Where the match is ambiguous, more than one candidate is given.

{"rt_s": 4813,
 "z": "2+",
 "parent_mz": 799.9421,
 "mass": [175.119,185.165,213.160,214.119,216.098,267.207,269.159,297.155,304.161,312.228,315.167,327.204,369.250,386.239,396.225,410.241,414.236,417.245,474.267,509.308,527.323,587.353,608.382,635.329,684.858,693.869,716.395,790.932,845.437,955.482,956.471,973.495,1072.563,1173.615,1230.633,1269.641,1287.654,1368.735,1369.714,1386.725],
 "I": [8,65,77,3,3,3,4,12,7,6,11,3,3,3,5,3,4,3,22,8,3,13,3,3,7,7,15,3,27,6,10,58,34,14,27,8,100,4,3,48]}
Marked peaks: y1 = 175.119; a2 = 185.165; b2 = 213.160; int(VGG) = 214.119; int(GGT) = 216.098; y2 = 304.161; b3 = 312.228; int(VGGT) = 315.167; int(LVGG) = 327.204; b4 = 369.250; y3 = 417.245; y4 = 474.267; b6-18 = 509.308; b6 = 527.323; y5 = 587.353; b7-18 = 608.382; y12-18(2+) = 635.329; y13-18(2+) = 684.858; y13(2+) = 693.869; y6 = 716.395; precursor-18(2+) = 790.932; y7 = 845.437; y8-18 = 955.482; y8-17 = 956.471; y8 = 973.495; y9 = 1072.563; y10 = 1173.615; y11 = 1230.633; y12-18 = 1269.641; y12 = 1287.654; y13 = 1386.725
Plausible peptides: {"VLVGGTVQEEIGIER": "near certain"}
Calculated mass: 1597.8675 Da
Matched intensity: 94%
Cleavages seen: 13 of 14
Observed mass: 1597.870 Da
Residues whose order the peaks leave open: V1-L2

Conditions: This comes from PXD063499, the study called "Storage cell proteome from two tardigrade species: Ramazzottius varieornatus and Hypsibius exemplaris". The study's record names Ramazzottius varieornatus and Hypsibius exemplaris. Storage cells from 100 starved adults per replicate isolated in HBSS, filtered (35 µm), processed with iST kit (lysis, trypsin digestion); nanoLC C18 120 min gradient, Orbitrap Exploris 480 with FAIMS (CV -45/-60), DDA HCD. Sample details: material: storage cells; treatment: starved 48 h. The peptides result from digestion with trypsin. The spectra come from Orbitrap Exploris 480, and fragmentation was by HCD.